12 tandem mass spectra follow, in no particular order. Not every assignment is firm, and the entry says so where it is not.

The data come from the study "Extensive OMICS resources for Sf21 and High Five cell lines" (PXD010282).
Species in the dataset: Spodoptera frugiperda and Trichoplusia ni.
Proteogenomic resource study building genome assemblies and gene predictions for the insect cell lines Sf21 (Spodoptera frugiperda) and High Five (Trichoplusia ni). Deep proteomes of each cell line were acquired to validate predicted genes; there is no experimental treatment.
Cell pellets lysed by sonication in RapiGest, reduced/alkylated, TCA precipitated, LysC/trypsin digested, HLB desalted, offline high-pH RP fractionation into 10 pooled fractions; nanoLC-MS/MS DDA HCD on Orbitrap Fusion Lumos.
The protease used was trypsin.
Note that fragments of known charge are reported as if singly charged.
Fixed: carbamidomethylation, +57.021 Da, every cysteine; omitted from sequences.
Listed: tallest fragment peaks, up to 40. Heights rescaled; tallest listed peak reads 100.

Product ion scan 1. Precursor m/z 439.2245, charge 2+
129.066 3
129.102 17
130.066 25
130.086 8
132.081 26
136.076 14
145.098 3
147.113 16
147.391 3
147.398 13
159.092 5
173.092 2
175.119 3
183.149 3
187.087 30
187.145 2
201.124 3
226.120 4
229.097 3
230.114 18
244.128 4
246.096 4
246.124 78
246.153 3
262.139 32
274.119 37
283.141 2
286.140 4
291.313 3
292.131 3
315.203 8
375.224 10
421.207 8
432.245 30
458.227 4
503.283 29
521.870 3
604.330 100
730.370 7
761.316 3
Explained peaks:
ion	m/z
y6+	604.330
a2+	246.124
b2+	274.119
y2+	262.139
y4+	432.245
y5+	503.283
internal TAG	230.114
y1-H2O+	129.102
y1+	147.113
y3+	375.224
y1-NH3+	130.086
imm. W	159.092
internal GLD	286.140
y2-H2O+	244.128
internal TA-CO	145.098
internal AG	129.066
internal TA	173.092
Suggested sequence: SWTAGLDK - very likely, 95%
Chemical formula: C39H60N10O13; Precursor mass error: +0.4 ppm; Measured neutral mass: 876.434 Da

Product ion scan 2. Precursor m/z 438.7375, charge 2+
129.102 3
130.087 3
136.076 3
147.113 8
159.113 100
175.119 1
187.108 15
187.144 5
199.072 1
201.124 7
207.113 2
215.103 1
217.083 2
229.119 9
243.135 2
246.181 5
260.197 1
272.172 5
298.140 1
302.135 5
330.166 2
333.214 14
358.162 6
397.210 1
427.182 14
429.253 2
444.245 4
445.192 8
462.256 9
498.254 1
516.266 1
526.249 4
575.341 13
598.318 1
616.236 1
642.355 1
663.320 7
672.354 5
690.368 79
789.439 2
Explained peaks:
ion	m/z
a2+	159.113
y6+	690.368
b2+	187.108
y3+	333.214
y5+	575.341
y4+	462.256
internal DL	229.119
internal DLES	445.192
y1+	147.113
internal DL-CO	201.124
internal DLE	358.162
y2+	246.181
y6-H2O+	672.354
b3+	302.135
b5-H2O+	526.249
y4-H2O+	444.245
y1-H2O+	129.102
y1-NH3+	130.087
y7+	789.439
internal LE	243.135
internal LES	330.166
internal ES	217.083
internal ES-H2O	199.072
internal VD	215.103
b4-H2O+	397.210
Suggested sequence: SVDLESVK - near certain, 99%
Chemical formula: C37H65N9O15; Precursor mass error: +0.5 ppm; Measured neutral mass: 875.460 Da

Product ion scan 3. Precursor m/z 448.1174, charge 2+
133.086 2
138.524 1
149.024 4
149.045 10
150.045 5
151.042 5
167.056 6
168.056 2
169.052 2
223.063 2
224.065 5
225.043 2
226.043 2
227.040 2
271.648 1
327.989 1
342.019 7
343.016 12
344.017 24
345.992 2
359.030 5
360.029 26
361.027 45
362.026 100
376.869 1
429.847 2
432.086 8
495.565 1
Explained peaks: none
Suggested sequence: no reliable match
Measured neutral mass: 894.220 Da

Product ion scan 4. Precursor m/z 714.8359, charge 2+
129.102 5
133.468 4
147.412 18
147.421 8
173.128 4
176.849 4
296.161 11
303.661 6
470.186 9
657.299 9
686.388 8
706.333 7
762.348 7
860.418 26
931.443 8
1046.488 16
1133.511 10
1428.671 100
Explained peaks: none
Suggested sequence: no confident match
Measured neutral mass: 1427.657 Da

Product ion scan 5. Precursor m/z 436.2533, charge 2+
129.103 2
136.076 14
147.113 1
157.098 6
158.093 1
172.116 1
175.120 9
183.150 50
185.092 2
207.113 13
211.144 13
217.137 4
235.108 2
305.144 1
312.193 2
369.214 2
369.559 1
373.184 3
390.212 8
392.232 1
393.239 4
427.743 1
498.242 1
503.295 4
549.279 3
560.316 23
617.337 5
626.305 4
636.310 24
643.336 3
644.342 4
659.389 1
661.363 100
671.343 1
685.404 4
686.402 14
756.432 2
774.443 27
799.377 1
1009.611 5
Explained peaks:
ion	m/z
y7+	661.363
a2+	183.150
y8+	774.443
y6+	560.316
b2+	211.144
y1+	175.120
y4+	390.212
y7-NH3+	644.342
y5+	503.295
y4-NH3+	373.184
y8-H2O+	756.432
b4+	369.214
b3+	312.193
precursor-NH3++	427.743
y1-NH3+	158.093
Suggested sequence: PITGIGGTR - very likely, 90%
Chemical formula: C37H66N12O12; Precursor mass error: -0.3 ppm; Measured neutral mass: 870.492 Da

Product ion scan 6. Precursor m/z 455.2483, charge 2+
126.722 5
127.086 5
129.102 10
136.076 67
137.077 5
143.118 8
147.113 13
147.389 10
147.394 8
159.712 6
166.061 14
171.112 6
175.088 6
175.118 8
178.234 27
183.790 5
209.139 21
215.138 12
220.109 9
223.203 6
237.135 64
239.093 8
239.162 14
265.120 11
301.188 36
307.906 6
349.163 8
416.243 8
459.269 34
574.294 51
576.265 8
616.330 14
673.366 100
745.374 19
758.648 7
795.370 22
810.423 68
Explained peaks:
ion	m/z
y6+	673.366
y7+	810.423
b2+	237.135
y5+	574.294
y4+	459.269
a2+	209.139
y1+	175.118
internal GL-CO	143.118
internal GL	171.112
Suggested sequence: VHVDGLNR - very likely, 90%
Chemical formula: C38H64N14O12; Precursor mass error: -0.8 ppm; Measured neutral mass: 908.482 Da

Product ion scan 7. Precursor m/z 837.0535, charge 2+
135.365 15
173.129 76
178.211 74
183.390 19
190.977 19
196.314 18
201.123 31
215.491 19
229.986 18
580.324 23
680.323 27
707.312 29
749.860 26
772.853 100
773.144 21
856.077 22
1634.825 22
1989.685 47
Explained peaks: none
Suggested sequence: no confident match
Measured neutral mass: 1672.092 Da

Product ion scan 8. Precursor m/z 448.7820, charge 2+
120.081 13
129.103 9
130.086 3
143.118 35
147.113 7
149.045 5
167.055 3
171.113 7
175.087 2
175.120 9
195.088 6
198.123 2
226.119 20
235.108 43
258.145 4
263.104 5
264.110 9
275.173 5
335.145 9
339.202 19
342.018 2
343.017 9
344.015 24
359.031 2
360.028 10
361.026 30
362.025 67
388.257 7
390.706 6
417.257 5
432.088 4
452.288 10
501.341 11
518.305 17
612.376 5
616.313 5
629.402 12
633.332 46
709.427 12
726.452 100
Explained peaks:
ion	m/z
y6+	726.452
a2+	143.118
internal LPQ	339.202
y5+	629.402
y6-NH3+	709.427
y4+	501.341
internal LPQI	452.288
y1-H2O+	129.103
b2+	171.113
y1+	147.113
y3+	388.257
y5-NH3+	612.376
y2+	275.173
y2-NH3+	258.145
y1-NH3+	130.086
Suggested sequence: GLPQIIQK - near certain, 98%
Chemical formula: C41H73N11O11; Precursor mass error: +0.4 ppm; Measured neutral mass: 895.549 Da

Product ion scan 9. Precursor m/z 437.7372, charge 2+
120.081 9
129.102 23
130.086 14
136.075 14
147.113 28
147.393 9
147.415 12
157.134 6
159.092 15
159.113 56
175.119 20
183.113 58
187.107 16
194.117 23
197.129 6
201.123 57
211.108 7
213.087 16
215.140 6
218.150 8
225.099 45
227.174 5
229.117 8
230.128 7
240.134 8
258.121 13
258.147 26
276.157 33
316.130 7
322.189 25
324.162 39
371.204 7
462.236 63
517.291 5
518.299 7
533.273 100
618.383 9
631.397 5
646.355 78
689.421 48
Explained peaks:
ion	m/z
y4+	533.273
y5+	646.355
y3+	462.236
a2+	201.123
y2+	276.157
y1+	147.113
y2-H2O+	258.147
y1-H2O+	129.102
imm. W	159.092
y1-NH3+	130.086
b2+	229.117
internal WE	316.130
b2-H2O+	211.108
Suggested sequence: EVLAWEK - very likely, 90%
Chemical formula: C41H63N9O12; Precursor mass error: +0.3 ppm; Measured neutral mass: 873.460 Da

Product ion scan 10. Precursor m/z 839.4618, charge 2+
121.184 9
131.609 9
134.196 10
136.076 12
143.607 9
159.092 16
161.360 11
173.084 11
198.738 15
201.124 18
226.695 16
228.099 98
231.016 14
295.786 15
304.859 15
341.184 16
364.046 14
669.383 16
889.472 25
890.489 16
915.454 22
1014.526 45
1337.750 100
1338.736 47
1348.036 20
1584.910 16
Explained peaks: none
Suggested sequence: none found
Measured neutral mass: 1676.909 Da

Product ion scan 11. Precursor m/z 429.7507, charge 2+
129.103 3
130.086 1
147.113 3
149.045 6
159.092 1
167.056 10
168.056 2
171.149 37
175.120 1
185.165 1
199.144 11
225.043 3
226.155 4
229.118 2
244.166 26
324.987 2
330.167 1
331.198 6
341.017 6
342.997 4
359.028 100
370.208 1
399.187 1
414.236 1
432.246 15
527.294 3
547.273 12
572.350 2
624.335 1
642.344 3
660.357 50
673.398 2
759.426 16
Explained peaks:
ion	m/z
y6+	660.357
a2+	171.149
y2+	244.166
y7+	759.426
y4+	432.246
y5+	547.273
b2+	199.144
y3+	331.198
y2-H2O+	226.155
y1+	147.113
y1-H2O+	129.103
y6-H2O+	642.344
internal LD	229.118
y4-H2O+	414.236
internal LDT	330.167
y1-NH3+	130.086
Suggested sequence: VVLDTSPK - near certain, 99%
Chemical formula: C38H67N9O13; Precursor mass error: +1.2 ppm; Measured neutral mass: 857.487 Da

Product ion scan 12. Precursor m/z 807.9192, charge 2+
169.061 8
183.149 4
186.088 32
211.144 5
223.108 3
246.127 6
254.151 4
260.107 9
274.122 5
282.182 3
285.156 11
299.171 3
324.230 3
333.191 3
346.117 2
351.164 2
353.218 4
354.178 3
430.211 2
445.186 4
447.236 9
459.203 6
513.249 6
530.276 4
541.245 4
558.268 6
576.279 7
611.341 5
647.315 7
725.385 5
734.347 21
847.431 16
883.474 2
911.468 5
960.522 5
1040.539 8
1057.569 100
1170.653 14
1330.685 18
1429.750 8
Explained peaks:
ion	m/z
y9+	1057.569
b2+	186.088
y6+	734.347
y11+	1330.685
y7+	847.431
y10+	1170.653
b3+	285.156
y3+	447.236
internal VC	260.107
y9-NH3+	1040.539
b2-NH3+	169.061
y12+	1429.750
y5+	647.315
y4+	576.279
b5+	558.268
internal CL-CO	246.127
y8+	960.522
internal LP	211.144
internal CL	274.122
internal PIISAE	611.341
a5+	530.276
b5-NH3+	541.245
b4+	445.186
internal LP-CO	183.149
internal LPI	324.230
y2+	333.191
y3-NH3+	430.211
Suggested sequence: GQVCLPIISAENWK - very likely, 90%
Chemical formula: C72H115N19O21S; Precursor mass error: +0.2 ppm; Measured neutral mass: 1613.824 Da